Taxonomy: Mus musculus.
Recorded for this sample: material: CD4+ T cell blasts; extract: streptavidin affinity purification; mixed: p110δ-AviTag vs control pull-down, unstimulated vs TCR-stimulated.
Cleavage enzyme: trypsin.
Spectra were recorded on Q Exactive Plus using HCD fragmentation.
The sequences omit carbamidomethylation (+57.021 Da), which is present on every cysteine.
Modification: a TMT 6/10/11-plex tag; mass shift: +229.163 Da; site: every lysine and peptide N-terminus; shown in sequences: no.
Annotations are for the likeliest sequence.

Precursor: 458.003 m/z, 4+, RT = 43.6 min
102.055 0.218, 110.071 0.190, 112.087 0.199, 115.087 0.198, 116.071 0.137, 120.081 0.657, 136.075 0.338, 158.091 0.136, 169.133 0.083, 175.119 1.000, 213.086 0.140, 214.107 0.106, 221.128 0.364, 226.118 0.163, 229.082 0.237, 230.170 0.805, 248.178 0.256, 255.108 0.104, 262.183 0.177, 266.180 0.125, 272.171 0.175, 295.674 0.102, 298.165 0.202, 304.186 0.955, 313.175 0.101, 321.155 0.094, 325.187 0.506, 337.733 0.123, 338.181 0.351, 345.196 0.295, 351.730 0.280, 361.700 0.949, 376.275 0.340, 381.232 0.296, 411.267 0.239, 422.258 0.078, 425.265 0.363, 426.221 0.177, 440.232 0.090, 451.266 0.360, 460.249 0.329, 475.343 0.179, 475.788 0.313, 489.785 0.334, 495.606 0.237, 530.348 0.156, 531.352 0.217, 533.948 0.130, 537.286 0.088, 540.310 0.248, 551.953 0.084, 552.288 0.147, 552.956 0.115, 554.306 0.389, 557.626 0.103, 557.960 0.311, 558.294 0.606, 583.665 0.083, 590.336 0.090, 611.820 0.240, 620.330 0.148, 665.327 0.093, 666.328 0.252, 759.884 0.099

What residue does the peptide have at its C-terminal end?
It is arginine (R).

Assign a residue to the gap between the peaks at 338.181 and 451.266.
A residue mass of 113.084, that of leucine or isoleucine (L/I), matches the observed gap of 113.085.

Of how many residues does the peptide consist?
Residue count: 10.

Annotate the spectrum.
y1	175.119
y2	338.181
y3	451.266
y4++	304.186
y5++	361.700
y6++	426.221
y9+++	495.606
b1	345.196
b2++	351.730
b3++	425.265
b4++	489.785
b5++	554.306
b6++	611.820
b7+++	460.249
y1-NH3	158.091
y2-NH3	321.155
y4-NH3	590.336
y4-NH3++	295.674
Imm-E	102.055
Imm-R-NH3	112.087
Imm-F	120.081
Imm-Y	136.075
intact tag	230.170

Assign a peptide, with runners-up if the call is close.
DKFEEDRIYR
How sure: high, 99%

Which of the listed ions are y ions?
y1, y2, y3, y4, y5, y6 and y9.